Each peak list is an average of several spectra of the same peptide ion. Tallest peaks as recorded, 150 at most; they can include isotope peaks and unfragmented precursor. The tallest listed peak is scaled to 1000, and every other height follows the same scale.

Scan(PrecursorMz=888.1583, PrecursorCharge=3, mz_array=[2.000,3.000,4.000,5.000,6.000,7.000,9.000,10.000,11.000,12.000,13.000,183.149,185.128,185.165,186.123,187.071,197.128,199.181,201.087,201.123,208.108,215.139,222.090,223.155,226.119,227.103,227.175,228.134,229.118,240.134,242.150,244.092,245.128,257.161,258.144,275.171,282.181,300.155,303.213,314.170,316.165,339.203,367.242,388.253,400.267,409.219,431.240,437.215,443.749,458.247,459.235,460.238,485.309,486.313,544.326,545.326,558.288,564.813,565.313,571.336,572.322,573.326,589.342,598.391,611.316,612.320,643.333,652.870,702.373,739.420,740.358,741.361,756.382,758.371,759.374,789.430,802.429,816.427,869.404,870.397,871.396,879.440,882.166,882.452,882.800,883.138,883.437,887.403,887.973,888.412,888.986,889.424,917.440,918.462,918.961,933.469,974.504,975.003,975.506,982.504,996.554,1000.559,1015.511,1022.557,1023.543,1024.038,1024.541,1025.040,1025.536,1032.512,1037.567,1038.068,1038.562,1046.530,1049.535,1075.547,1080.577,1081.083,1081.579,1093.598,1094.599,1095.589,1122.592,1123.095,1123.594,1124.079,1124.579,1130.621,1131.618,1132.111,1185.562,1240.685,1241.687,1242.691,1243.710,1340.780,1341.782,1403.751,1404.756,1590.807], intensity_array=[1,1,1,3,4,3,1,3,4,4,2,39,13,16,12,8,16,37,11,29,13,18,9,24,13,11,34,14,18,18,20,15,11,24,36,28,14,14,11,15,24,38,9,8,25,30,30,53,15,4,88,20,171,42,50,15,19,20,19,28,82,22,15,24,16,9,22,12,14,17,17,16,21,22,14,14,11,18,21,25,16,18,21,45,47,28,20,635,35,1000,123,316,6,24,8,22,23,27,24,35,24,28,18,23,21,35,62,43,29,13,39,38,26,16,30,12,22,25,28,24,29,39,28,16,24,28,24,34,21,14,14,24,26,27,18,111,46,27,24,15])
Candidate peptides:
1) QPLHIPFAIELYDNEGKVIPLQK - 90%
Protein: Aminopeptidase N (pepN, P04825)
Location: 479-501
Organism: Escherichia coli
Residues whose order the peaks leave open: Q1-P2, H4-I5, P6-L11, D13-V18, Q22-K23
Annotated peaks: 208.108 (b2-H2O); 226.119 (b2); 257.161 (y2-H2O); 258.144 (y2-NH3); 275.171 (y2); 314.170 (AIE internal); 316.165 (PFA internal); 339.203 (b3); 388.253 (y3); 443.749 (b8-H2O^2+); 458.247 (b4-H2O); 459.235 (b4-NH3); 460.238 (b4-NH3 13C); 485.309 (y4); 486.313 (y4 13C); 558.288 (PFAIE internal); 564.813 (b10-H2O^2+); 565.313 (b10-H2O^2+ 13C); 571.336 (b5-H2O); 572.322 (b5-NH3); 573.326 (b5-NH3 13C); 589.342 (b5); 598.391 (y5); 702.373 (y12^2+); 816.427 (b7-NH3); 882.166 (precursor-H2O^3+); 974.504 (b17-H2O^2+); 975.003 (b17-H2O^2+ 13C); 975.506 (b17-H2O^2+ 13C2); 1000.559 (b9-NH3); 1024.038 (b18-H2O^2+); 1024.541 (b18-NH3^2+); 1025.040 (b18-NH3^2+ 13C); 1025.536 (b18-NH3^2+ 13C2); 1037.567 (y18^2+); 1038.068 (y18^2+ 13C); 1038.562 (y18^2+ 13C2); 1080.577 (b19-H2O^2+); 1081.083 (b19-H2O^2+ 13C); 1081.579 (b19-H2O^2+ 13C2); 1240.685 (y11); 1241.687 (b11-H2O); 1242.691 (b11-NH3); 1243.710 (b11-NH3 13C); 1403.751 (y12); 1404.756 (y12 13C)

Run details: Derived from Escherichia coli. The experiment used HCD for fragmentation.